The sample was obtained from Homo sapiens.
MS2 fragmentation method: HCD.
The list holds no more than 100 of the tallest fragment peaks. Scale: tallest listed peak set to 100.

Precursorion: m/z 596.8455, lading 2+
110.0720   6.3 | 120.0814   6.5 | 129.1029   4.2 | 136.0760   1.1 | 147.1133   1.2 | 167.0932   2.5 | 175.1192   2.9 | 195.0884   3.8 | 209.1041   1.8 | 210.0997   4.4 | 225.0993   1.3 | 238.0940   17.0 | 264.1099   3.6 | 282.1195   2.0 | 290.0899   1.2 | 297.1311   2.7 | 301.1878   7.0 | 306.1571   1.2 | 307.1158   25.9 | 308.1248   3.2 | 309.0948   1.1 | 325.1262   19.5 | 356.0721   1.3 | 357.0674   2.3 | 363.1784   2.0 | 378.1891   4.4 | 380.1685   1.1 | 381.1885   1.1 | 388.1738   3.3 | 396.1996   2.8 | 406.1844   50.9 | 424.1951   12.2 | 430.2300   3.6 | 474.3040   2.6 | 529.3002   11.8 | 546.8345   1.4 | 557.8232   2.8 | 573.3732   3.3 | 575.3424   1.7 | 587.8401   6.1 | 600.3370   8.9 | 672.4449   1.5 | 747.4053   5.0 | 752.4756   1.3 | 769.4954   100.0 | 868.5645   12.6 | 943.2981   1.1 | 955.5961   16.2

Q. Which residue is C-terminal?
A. It is arginine (R).

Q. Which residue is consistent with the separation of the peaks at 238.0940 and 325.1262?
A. Gap: 87.0322 | Match: serine (S) | Residue mass: 87.0320

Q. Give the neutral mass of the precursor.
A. It comes to 1191.676 Da, via (m/z − 1.00728) × 2.

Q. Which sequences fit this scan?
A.
  (carb)-GHSVPVVTVVR [firm, 99%]

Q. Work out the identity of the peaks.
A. {"110.07": "imm H", "175.12": "y1", "210.10": "a2", "225.10": "HS internal", "238.09": "b2", "297.13": "a3", "307.12": "b3-H2O", "325.13": "b3", "396.20": "a4", "406.18": "b4-H2O", "424.20": "b4", "474.30": "y4", "546.83": "y10²⁺", "573.37": "y5", "587.84": "parent-H2O²⁺", "672.44": "y6", "752.48": "y7-NH3", "769.50": "y7", "868.56": "y8", "955.60": "y9"}